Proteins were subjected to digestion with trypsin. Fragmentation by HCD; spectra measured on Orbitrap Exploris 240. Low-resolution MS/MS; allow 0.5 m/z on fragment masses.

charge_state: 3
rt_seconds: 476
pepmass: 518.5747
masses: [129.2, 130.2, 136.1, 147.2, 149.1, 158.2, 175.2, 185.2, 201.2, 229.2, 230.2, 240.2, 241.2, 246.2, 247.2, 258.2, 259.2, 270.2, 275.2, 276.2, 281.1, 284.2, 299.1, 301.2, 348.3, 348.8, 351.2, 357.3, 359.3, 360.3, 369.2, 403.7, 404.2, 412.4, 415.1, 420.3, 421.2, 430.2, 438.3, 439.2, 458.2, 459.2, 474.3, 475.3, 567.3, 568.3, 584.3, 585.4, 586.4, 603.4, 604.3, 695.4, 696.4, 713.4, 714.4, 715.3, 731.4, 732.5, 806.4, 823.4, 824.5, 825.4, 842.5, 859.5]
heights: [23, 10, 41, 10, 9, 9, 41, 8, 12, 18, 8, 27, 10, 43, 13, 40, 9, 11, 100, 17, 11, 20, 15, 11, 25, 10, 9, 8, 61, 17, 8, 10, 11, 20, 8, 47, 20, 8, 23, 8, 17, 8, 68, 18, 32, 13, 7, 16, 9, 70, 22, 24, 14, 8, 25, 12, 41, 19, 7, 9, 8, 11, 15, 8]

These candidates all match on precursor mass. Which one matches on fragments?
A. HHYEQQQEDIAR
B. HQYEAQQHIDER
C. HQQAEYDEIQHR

A, sequence HHYEQQQEDIAR. Count of matched b and y ions: 16 for A, 2 for B and 1 for C.

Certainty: 99%
Peaks accounted for: {"136.1": "imm. Y", "175.2": "y1", "229.2": "y2-NH3", "246.2": "y2", "275.2": "b2", "284.2": "b4 2+", "348.3": "b5 2+", "359.3": "y3", "360.3": "y3 isotope", "412.4": "b6 2+", "420.3": "b3-H2O", "430.2": "y7 2+", "438.3": "b3", "439.2": "b3 isotope", "474.3": "y4", "475.3": "y4 isotope", "567.3": "b4", "568.3": "b4 isotope", "585.4": "y5-H2O", "603.4": "y5", "604.3": "y5 isotope", "695.4": "b5", "696.4": "b5 isotope", "713.4": "y6-H2O", "714.4": "y6-NH3", "715.3": "y6-NH3 isotope", "731.4": "y6", "732.5": "y6 isotope", "806.4": "b6-NH3", "823.4": "b6", "859.5": "y7"}